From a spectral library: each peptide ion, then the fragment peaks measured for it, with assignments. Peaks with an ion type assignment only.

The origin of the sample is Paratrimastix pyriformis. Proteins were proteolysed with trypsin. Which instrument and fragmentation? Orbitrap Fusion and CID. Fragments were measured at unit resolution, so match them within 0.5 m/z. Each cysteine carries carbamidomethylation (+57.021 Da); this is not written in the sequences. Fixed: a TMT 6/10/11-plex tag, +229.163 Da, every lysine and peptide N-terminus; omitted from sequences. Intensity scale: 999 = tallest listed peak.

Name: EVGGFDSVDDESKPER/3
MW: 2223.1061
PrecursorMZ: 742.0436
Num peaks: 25
331.3 82 a1
359.3 108 b1
360.1 38 b1 M+1
384.2 69 y3-NH3
401.1 117 y3
423.4 248 y5 2+
458.3 109 b2
487.9 941 y6 2+
545.4 999 y7 2+
572.3 68 b4
602.7 74 y8 2+
696.3 867 y10 2+
834.4 576 b6
835.5 244 b6 M+1
845.5 37 y5
884.1 192 y14 2+
903.7 138 b13-H2O 2+
912.6 287 b13 2+
933.8 381 y15 2+
1020.5 39 b8
1089.5 46 y7
1135.5 259 b9
1204.6 40 y8
1250.6 177 b10
1379.5 53 b11
Reliability: 99%